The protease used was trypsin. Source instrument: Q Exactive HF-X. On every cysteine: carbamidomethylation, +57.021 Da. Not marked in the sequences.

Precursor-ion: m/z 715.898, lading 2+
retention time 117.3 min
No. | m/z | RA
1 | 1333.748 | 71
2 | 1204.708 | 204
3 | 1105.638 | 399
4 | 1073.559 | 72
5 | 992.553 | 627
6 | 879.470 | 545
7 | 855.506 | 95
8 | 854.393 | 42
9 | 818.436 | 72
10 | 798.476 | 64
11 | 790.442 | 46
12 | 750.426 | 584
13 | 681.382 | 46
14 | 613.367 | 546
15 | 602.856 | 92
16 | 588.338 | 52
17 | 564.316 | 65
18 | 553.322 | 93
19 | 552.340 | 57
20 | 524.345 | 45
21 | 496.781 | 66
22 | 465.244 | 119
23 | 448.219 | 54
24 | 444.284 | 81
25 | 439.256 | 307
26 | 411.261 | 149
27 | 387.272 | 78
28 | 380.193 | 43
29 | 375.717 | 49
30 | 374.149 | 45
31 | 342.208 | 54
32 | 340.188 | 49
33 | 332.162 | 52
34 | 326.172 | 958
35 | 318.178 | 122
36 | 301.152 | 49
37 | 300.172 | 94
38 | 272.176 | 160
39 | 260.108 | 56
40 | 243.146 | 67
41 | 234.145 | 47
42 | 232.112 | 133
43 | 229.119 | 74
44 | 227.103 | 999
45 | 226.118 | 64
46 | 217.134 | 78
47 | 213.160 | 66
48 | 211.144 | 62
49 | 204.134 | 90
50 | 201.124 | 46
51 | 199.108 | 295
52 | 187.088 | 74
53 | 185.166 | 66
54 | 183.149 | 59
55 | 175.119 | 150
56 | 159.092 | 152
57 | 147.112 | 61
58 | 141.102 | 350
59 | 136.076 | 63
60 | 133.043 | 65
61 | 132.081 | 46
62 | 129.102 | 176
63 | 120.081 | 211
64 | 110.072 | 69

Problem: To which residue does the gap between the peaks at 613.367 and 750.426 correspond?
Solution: For a gap of 137.059, the match is histidine (H), with residue mass 137.059.

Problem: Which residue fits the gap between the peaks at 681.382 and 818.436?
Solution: Taking the difference yields 137.054, in agreement with histidine (H), residue mass 137.059.

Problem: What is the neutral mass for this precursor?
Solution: 1429.781 Da, where the mass equals 2 times (m/z − 1.00728).

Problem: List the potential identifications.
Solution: PEVIIEHPELVR [very likely]

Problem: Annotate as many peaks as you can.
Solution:
175.119  y1
387.272  y3
613.367  y5
750.426  y6
375.717  y6++
879.470  y7
992.553  y8
496.781  y8++
1105.638  y9
553.322  y9++
1204.708  y10
602.856  y10++
1333.748  y11
227.103  b2
326.172  b3
439.256  b4
552.340  b5
681.382  b6
818.436  b7
199.108  a2
411.261  a4
524.345  a5
790.442  a7
185.166  int(VI-CO)
201.124  int(EV-CO)
213.160  int(VI)
229.119  int(EV)
340.188  int(PEL)
380.193  int(IEH)
110.072  immonium H

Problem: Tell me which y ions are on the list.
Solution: y1, y3, y5, y6, y7, y8, y9, y10 and y11.